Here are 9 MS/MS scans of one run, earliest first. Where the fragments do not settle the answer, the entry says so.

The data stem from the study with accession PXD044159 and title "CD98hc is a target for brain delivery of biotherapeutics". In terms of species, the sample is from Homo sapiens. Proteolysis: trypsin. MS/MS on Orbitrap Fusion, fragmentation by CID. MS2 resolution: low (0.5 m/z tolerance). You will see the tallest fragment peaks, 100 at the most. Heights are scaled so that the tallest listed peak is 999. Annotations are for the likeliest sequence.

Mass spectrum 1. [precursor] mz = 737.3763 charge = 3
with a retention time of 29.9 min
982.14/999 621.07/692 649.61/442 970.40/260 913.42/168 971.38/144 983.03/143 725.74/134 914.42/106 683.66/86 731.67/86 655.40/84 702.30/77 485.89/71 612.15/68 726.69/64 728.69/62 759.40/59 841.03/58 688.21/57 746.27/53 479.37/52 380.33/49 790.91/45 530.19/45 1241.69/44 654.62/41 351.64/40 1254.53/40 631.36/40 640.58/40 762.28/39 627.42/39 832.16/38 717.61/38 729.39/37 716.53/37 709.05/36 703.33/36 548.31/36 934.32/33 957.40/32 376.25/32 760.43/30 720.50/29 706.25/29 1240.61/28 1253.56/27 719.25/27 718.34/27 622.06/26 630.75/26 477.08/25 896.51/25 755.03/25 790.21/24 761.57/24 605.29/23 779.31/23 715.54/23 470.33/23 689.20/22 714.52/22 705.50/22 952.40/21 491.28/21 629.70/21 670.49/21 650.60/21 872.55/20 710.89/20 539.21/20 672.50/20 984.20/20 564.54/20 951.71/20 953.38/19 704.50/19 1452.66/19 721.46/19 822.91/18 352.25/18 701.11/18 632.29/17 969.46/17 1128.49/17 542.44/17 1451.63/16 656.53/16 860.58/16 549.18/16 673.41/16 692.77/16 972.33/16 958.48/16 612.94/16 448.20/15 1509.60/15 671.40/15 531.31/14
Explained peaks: 376.25: y1, 491.28: y2, 548.31: y3, 605.29: y4, 702.30: y5, 351.64: y5²⁺, 759.40: y6, 957.40: y8, 1240.61: y11, 621.07: y11²⁺, 649.61: y12²⁺, 841.03: y16²⁺, 530.19: b3, 631.36: b4, 688.21: b5, 913.42: b7, 970.40: b8, 1253.56: b11, 1451.63: b13, 952.40: b8-H2O, 731.67: precursor-H2O³⁺, 531.31: b3 M+1, 549.18: y3 M+1, 632.29: b4 M+1, 689.20: b5 M+1, 703.33: y5 M+1, 760.43: y6 M+1, 914.42: b7 M+1, 958.48: y8 M+1, 971.38: b8 M+1
Best candidate: [TMT6plex]-NGETGPQGP[Oxidation]P[Oxidation]GPTGPGGDK[TMT6plex]
Estimated confidence: moderate

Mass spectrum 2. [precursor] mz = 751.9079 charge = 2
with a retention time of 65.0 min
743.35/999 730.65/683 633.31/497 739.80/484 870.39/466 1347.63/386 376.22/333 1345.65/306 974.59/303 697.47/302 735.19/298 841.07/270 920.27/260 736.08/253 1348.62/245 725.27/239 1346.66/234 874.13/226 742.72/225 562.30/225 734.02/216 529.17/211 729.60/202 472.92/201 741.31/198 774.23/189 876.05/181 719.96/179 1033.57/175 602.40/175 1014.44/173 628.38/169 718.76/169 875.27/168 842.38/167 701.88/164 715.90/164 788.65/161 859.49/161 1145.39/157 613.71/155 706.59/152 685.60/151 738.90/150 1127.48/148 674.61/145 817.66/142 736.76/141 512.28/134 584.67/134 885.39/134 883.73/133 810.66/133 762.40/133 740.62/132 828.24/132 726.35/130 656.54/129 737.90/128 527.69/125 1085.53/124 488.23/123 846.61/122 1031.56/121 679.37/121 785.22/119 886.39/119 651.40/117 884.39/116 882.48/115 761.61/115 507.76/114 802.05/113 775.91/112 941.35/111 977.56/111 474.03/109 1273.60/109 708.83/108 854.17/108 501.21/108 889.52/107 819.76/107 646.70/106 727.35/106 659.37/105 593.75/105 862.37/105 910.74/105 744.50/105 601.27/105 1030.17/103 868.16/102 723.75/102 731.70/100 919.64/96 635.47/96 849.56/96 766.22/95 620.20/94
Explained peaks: 376.22: y1, 562.30: y2, 633.31: y3, 762.40: y4, 974.59: y6, 1346.66: y9, 529.17: b4, 741.31: b6, 870.39: b7, 941.35: b8, 1127.48: b9, 1085.53: y7-H2O, 501.21: a4
Best candidate: RENEVLEAWK[TMT6plex]
Estimated confidence: very high
Modifications: a TMT 6/10/11-plex tag on K10; Elemental formula: C64[13C]4H108N17[15N]O20; Matched intensity: 17%; Organism: Homo sapiens; Order not fixed by the main ion series: E2-E4, V5-L6

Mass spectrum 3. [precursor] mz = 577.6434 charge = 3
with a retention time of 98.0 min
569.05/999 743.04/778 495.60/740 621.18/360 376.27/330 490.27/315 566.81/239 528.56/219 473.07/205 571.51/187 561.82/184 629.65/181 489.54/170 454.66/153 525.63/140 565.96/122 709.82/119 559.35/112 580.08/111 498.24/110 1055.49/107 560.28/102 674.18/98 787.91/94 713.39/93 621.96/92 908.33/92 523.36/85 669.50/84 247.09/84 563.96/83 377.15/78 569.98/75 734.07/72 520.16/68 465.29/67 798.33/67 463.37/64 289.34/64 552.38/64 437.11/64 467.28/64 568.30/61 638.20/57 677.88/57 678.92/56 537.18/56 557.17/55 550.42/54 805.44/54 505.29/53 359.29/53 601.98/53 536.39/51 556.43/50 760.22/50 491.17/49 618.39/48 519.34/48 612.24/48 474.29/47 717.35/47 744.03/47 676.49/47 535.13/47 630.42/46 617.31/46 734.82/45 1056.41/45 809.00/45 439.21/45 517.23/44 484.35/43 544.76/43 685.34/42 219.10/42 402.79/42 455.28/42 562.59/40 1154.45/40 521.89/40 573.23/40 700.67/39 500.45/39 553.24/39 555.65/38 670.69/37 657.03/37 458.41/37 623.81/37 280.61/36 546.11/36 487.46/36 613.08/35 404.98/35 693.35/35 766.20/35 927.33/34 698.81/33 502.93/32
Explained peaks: 376.27: y1, 490.27: y2, 676.49: y4, 467.28: y6²⁺, 743.04: y11²⁺, 247.09: b2, 685.34: b6, 798.33: b7, 927.33: b8, 1055.49: b9, 528.56: b9²⁺, 1154.45: b10, 621.18: b11²⁺, 559.35: y3-H2O, 569.05: b10-H2O²⁺, 669.50: b12-H2O²⁺, 219.10: a2, 377.15: y1 M+1, 491.17: y2 M+1, 1056.41: b9 M+1
Best candidate: VFPPDEIEQVSNK[TMT6plex]
Estimated confidence: very high
Modifications: a TMT 6/10/11-plex tag on K13; Elemental formula: C75[13C]4H124N17[15N]O25; Matched intensity: 39%; Organism: Homo sapiens; Order not fixed by the main ion series: V1-F2, P3-E6

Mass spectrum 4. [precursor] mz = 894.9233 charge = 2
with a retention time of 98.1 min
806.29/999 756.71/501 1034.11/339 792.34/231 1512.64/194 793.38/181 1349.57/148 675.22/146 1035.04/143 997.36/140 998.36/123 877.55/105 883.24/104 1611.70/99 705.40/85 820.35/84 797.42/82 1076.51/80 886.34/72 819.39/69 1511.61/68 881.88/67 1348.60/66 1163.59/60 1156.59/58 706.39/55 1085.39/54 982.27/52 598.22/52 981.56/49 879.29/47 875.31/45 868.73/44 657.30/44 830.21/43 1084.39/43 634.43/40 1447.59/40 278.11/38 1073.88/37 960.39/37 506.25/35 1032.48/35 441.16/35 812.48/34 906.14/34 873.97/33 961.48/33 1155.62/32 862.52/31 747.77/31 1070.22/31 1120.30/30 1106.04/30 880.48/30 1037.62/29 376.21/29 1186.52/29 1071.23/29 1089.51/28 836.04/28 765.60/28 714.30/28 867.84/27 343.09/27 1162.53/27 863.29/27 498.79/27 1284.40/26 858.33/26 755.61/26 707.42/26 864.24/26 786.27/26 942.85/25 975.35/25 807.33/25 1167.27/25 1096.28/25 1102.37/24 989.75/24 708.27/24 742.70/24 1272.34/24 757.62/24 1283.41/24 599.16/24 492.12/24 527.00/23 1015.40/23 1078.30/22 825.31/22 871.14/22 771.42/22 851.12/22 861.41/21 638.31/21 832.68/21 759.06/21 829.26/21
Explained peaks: 278.11: y2, 441.16: y3, 714.30: y6, 829.26: y7, 997.36: y9, 1084.39: y10, 1283.41: y12, 506.25: b2, 634.43: b3, 705.40: b4, 792.34: b5, 1162.53: b9, 1348.60: b11, 1511.61: b12, 861.41: a6
Best candidate: [TMT6plex]-LYQASPADSGEYVC[Carbamidomethyl]
Estimated confidence: high
Modifications: a TMT 6/10/11-plex tag on the N-terminus and carbamidomethylation on C14; Elemental formula: C75[13C]4H118N17[15N]O27S; Matched intensity: 14%; Organism: Homo sapiens; Termini: one end was not made by the enzyme; Order not fixed by the main ion series: L1-Y2, P6-A7, G10-E11, V13-C14

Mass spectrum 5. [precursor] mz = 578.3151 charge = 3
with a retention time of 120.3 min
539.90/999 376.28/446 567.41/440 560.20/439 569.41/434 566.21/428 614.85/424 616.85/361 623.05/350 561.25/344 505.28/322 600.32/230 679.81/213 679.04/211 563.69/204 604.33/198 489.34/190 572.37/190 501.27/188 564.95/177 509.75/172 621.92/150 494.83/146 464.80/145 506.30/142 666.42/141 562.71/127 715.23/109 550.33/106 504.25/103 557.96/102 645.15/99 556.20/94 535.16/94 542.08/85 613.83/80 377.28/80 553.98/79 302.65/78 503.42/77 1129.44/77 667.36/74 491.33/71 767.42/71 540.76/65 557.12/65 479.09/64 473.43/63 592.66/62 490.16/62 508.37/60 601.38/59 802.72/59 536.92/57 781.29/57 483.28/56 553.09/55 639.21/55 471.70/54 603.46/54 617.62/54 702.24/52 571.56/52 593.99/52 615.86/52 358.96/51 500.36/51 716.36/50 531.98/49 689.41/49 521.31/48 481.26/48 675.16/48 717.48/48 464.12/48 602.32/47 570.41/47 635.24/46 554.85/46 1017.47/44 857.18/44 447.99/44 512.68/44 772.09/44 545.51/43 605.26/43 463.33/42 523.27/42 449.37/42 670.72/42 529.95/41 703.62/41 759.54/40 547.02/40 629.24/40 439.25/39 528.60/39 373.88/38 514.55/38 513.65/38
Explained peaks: 376.28: y1, 505.28: y2, 604.33: y3, 509.75: y7²⁺, 567.41: y8²⁺, 616.85: y9²⁺, 666.42: y10²⁺, 501.27: b5, 600.32: b6, 715.23: b7, 614.85: b12²⁺, 679.81: b13²⁺, 556.20: b11-H2O²⁺, 377.28: y1 M+1, 506.30: y2 M+1, 601.38: b6 M+1, 605.26: y3 M+1, 716.36: b7 M+1
Best candidate: SENAVVDGPFLVEK[TMT6plex]
Estimated confidence: very high
Modifications: a TMT 6/10/11-plex tag on K14; Elemental formula: C75[13C]4H126N17[15N]O25; Matched intensity: 31%; Organism: Homo sapiens; Order not fixed by the main ion series: S1-A4, G8-L11

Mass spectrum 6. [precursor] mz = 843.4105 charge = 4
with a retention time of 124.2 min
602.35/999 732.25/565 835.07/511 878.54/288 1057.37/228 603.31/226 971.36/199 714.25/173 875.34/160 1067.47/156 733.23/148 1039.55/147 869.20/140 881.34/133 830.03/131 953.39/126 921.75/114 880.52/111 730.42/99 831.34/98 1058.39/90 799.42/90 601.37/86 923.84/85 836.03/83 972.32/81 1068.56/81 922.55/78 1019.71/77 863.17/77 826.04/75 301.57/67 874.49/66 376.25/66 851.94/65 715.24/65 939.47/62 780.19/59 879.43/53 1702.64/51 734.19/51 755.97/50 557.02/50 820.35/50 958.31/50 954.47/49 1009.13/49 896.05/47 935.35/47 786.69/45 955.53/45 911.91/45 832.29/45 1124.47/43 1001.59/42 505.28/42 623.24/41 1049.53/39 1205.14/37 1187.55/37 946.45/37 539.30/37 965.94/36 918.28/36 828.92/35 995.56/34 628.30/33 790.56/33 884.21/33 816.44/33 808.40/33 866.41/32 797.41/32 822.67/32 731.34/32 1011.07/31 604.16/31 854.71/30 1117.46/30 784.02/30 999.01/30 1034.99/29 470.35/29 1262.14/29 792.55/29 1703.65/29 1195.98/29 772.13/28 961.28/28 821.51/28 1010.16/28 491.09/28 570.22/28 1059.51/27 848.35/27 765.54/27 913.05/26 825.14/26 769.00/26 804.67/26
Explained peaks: 376.25: y1, 505.28: y2, 602.35: y3, 730.42: y4, 831.34: y5, 601.37: y9²⁺, 835.07: y14²⁺, 878.54: y15²⁺, 921.75: y16²⁺, 1009.13: y18²⁺, 491.09: b5, 732.25: b8, 958.31: b10, 1057.37: b11, 808.40: b17²⁺, 1702.64: b18, 851.94: b18²⁺, 714.25: b8-H2O, 799.42: b17-H2O²⁺, 603.31: y3 M+1, 715.24: b8-H2O M+1, 731.34: y4 M+1, 733.23: b8 M+1, 832.29: y5 M+1, 1058.39: b11 M+1, 1703.65: b18 M+1
Best candidate: SC[Carbamidomethyl]DGAAGLPEVPAESSSSPPGSEVASLTQPEK[TMT6plex]
Estimated confidence: very high
Modifications: carbamidomethylation on C2 and a TMT 6/10/11-plex tag on K32; Elemental formula: C138[13C]4H229N36[15N]O55S; Matched intensity: 51%; Organism: Homo sapiens; Order not fixed by the main ion series: S1-A5, A6-L8, P9-E10, P12-E14, P19-E23, V24-L27

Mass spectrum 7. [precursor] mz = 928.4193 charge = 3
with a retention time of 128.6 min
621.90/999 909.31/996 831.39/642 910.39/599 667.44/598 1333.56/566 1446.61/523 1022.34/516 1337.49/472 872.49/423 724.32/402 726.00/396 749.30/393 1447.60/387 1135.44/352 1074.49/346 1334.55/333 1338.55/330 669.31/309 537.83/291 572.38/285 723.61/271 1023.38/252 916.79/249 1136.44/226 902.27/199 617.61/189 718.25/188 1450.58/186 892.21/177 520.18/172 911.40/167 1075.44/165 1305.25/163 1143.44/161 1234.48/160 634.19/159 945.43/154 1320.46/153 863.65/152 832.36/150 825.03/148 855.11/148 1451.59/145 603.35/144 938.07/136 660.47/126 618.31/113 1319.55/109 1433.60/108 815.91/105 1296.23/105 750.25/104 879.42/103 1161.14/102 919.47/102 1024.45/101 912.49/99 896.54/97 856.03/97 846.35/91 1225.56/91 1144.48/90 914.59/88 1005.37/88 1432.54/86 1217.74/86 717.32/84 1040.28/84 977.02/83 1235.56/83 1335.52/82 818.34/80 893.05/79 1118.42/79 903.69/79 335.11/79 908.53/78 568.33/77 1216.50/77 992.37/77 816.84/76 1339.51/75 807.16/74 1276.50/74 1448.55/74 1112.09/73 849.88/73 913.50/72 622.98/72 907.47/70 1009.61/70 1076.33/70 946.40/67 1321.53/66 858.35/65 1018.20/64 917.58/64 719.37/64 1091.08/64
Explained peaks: 335.11: y2, 520.18: y4, 634.19: y5, 749.30: y6, 909.31: y7, 1022.34: y8, 1135.44: y9, 568.33: y9²⁺, 1337.49: y11, 669.31: y11²⁺, 1450.58: y12, 726.00: y12²⁺, 977.02: y16²⁺, 1091.08: y18²⁺, 603.35: b3, 718.25: b4, 831.39: b5, 945.43: b6, 1074.49: b7, 1234.48: b8, 1333.56: b9, 667.44: b9²⁺, 1446.61: b10, 724.32: b10²⁺, 825.03: b12²⁺, 938.07: b14²⁺, 1018.20: b15²⁺, 1161.14: b18²⁺, 1305.25: b20²⁺, 892.21: y7-NH3, 1005.37: y8-NH3, 1118.42: y9-NH3, 1319.55: y11-H2O, 1320.46: y11-NH3, 1432.54: y12-H2O, 1433.60: y12-NH3, 846.35: y14-H2O²⁺, 815.91: b12-H2O²⁺, 872.49: b13-H2O²⁺, 1296.23: b20-H2O²⁺, 719.37: b4 M+1, 750.25: y6 M+1, 832.36: b5 M+1, 893.05: y7-NH3 M+1, 910.39: y7 M+1, 946.40: b6 M+1, 1023.38: y8 M+1, 1136.44: y9 M+1, 1235.56: b8 M+1, 1321.53: y11-NH3 M+1, 1334.55: b9 M+1, 1338.55: y11 M+1, 1447.60: b10 M+1, 1451.59: y12 M+1
Best candidate: [TMT6plex]-NC[Carbamidomethyl]VDINEC[Carbamidomethyl]VLN[Deamidated]SLLC[Carbamidomethyl]DNGQC[Carbamidomethyl]R
Estimated confidence: high
Modifications: a TMT 6/10/11-plex tag on the N-terminus, carbamidomethylation on C2, carbamidomethylation on C8, deamidation on N11, carbamidomethylation on C15 and carbamidomethylation on C20; Elemental formula: C107[13C]4H184N33[15N]O41S4; Matched intensity: 68%; Organism: Homo sapiens; Order not fixed by the main ion series: N1-V3, N11-S12

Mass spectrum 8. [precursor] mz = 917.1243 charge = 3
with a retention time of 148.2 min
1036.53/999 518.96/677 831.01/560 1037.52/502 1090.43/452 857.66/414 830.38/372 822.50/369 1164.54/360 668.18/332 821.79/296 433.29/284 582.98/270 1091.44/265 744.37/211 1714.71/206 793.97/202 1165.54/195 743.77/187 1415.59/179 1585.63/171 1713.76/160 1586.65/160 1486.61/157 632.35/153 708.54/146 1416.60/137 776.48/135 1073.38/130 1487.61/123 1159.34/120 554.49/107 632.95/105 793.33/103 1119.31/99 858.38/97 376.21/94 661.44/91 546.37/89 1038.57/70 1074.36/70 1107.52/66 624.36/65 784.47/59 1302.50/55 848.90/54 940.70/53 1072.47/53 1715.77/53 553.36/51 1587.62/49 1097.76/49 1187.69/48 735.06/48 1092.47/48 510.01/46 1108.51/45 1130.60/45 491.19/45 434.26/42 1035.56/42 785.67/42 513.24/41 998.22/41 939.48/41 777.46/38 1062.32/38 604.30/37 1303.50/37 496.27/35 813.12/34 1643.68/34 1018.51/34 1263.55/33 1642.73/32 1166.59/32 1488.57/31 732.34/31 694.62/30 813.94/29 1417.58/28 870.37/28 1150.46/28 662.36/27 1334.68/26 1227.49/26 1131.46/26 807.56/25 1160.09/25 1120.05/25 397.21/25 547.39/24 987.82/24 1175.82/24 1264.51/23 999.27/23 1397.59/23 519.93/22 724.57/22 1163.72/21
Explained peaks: 376.21: y1, 433.29: y2, 546.37: y3, 661.44: y4, 776.48: y5, 939.48: y6, 1036.53: y7, 518.96: y7²⁺, 1107.52: y8, 554.49: y8²⁺, 1164.54: y9, 582.98: y9²⁺, 1263.55: y10, 632.35: y10²⁺, 1334.68: y11, 668.18: y11²⁺, 724.57: y12²⁺, 830.38: y14²⁺, 1119.31: y19²⁺, 513.24: b5, 870.37: b8, 1090.43: b10, 1302.50: b12, 1415.59: b13, 708.54: b13²⁺, 1486.61: b14, 743.77: b14²⁺, 1585.63: b15, 793.33: b15²⁺, 1642.73: b16, 821.79: b16²⁺, 1713.76: b17, 857.66: b17²⁺, 1159.34: b22²⁺, 1018.51: y7-H2O, 496.27: b5-NH3, 1072.47: b10-H2O, 1073.38: b10-NH3, 1397.59: b13-H2O, 434.26: y2 M+1, 547.39: y3 M+1, 662.36: y4 M+1, 777.46: y5 M+1, 1037.52: y7 M+1, 1074.36: b10-NH3 M+1, 1091.44: b10 M+1, 1108.51: y8 M+1, 1165.54: y9 M+1, 1264.51: y10 M+1, 1303.50: b12 M+1, 1416.60: b13 M+1, 1487.61: b14 M+1, 1586.65: b15 M+1, 1643.68: b16 M+1, 1714.71: b17 M+1
Best candidate: NIGDINQDGYPDIAVGAPYDDLGK[TMT6plex]
Estimated confidence: very high
Modifications: a TMT 6/10/11-plex tag on K24; Elemental formula: C118[13C]4H186N29[15N]O42; Matched intensity: 75%; Organism: Homo sapiens; Order not fixed by the main ion series: N1-I5, N6-D8, G9-Y10, P11-D12

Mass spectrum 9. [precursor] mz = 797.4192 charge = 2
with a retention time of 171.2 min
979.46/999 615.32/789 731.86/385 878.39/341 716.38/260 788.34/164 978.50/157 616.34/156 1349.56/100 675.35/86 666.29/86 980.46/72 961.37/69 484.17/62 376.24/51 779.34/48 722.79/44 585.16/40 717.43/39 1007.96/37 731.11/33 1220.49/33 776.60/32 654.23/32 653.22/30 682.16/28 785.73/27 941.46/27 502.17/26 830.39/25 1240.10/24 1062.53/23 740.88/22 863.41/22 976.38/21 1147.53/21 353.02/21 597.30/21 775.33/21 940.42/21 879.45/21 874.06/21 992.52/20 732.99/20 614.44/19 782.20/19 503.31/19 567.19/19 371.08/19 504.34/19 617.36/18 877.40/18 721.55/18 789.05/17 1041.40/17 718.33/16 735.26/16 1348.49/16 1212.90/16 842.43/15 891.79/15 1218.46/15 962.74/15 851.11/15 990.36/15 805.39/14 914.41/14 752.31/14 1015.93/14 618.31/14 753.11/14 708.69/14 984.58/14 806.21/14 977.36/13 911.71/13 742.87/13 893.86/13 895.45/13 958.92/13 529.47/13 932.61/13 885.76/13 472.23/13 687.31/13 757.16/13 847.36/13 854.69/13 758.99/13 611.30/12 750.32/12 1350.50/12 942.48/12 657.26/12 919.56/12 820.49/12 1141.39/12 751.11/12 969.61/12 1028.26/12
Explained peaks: 615.32: y6, 716.38: y7, 863.41: y8, 978.50: y9, 616.34: b4, 878.39: b6, 979.46: b7, 1220.49: b10, 1349.56: b11, 597.30: y6-H2O, 961.37: b7-H2O, 788.34: precursor-H2O²⁺, 617.36: b4 M+1, 717.43: y7 M+1, 879.45: b6 M+1, 980.46: b7 M+1, 1350.50: b11 M+1
Best candidate: [TMT6plex]-DGTIDFTPGSELL
Estimated confidence: high
Modifications: a TMT 6/10/11-plex tag on the N-terminus; Elemental formula: C68[13C]4H113N14[15N]O25; Matched intensity: 61%; Organism: Homo sapiens; Termini: one end was not made by the enzyme; Order not fixed by the main ion series: D1-I4, P8-S10